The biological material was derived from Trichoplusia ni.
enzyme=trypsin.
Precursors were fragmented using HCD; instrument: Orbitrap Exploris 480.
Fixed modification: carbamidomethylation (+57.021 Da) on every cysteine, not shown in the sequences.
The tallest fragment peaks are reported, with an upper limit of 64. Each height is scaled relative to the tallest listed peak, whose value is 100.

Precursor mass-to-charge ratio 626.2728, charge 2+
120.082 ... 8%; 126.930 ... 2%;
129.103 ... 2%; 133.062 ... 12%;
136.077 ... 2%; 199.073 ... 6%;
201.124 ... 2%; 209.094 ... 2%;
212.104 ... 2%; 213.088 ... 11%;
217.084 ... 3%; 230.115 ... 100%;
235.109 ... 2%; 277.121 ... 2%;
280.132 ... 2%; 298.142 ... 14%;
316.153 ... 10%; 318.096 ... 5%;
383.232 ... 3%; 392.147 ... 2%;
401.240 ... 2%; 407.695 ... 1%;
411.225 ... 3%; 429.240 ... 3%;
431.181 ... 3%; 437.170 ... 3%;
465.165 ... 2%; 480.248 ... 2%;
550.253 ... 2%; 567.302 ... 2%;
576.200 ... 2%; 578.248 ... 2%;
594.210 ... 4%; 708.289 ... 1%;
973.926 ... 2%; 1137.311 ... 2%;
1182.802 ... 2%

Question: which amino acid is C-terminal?
Residue: asparagine (N).

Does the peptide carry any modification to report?
No modification to report.

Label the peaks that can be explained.
133.062 (y1) | 230.115 (y2) | 217.084 (b2) | 316.153 (b3) | 429.240 (b4) | 212.104 (y2-H2O) | 213.088 (y2-NH3) | 199.073 (b2-H2O) | 298.142 (b3-H2O) | 411.225 (b4-H2O) | 401.240 (a4) | 201.124 (internal-IS) | 277.121 (internal-FE) | 318.096 (internal-SDD) | 392.147 (internal-DFE) | 431.181 (internal-ISDD) | 465.165 (internal-SDDF) | 120.082 (F immonium)

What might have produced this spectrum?
#1 ESVISDDFEPN, probability 99%

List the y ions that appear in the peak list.
y1 and y2.

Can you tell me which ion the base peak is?
m/z 230.115 is identified as y2, representing the last 2 residues (PN), charge 1+.